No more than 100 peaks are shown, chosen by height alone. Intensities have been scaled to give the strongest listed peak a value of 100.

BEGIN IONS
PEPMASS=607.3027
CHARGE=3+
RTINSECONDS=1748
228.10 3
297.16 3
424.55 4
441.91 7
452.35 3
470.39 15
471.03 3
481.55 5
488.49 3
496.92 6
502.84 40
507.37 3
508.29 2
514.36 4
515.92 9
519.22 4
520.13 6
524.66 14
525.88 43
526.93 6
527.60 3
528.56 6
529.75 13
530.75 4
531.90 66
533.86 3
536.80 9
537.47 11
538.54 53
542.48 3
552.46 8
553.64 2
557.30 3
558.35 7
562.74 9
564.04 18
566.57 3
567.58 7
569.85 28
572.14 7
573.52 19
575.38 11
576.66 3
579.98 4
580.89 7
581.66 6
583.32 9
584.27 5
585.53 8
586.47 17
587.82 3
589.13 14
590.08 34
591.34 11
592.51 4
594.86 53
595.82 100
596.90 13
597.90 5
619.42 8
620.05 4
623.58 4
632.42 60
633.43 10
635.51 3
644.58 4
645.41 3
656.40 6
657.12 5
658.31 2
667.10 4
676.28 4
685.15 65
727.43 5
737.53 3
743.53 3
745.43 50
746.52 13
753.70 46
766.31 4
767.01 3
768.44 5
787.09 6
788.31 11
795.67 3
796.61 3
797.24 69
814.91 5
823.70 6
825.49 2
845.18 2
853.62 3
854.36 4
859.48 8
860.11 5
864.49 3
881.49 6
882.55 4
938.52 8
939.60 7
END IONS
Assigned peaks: 575.38 = y5, 632.42 = y6 +G, 745.43 = y7 +L, 562.74 = y10^2 +ALH[+57.0215], 619.42 = y11^2 +N, 685.15 = y12^2 +M, 753.70 = y13^2 +H, 502.84 = y13^3, 797.24 = y14^2 +S, 531.90 = y14^3, 569.85 = y15^3 +N, 452.35 = b4, 583.32 = b5 +M, 768.44 = b7 +NA, 881.49 = b8 +L, 538.54 = b9^2 +H[+57.0215], 594.86 = b10^2 +L, 470.39 = y8^2 or y4-18, 633.43 = y6 M+1, 746.52 = y7 M+1
Candidates:
1. LNSHMNALH[+57.0215]LGSQANR (0.70)
2. another sequence or form (0.30)
Neutral mass: 1818.886 Da

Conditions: Sample species: Homo sapiens. Purified or anti-Flag immunopurified G6PD run on SDS-PAGE, band excised, in-gel trypsin digestion; nano-LC C18 70 min gradient on LTQ Orbitrap XL, 60,000 resolution full scan, top-5 CID MS/MS in ion trap. Experimental condition: genotype: G6PD site-specific acetyl-lysine K497; extract: in-gel trypsin digest of G6PD band. Proteins were digested with trypsin. Peptides were fragmented with CID. MS2 resolution: low (0.5 m/z tolerance).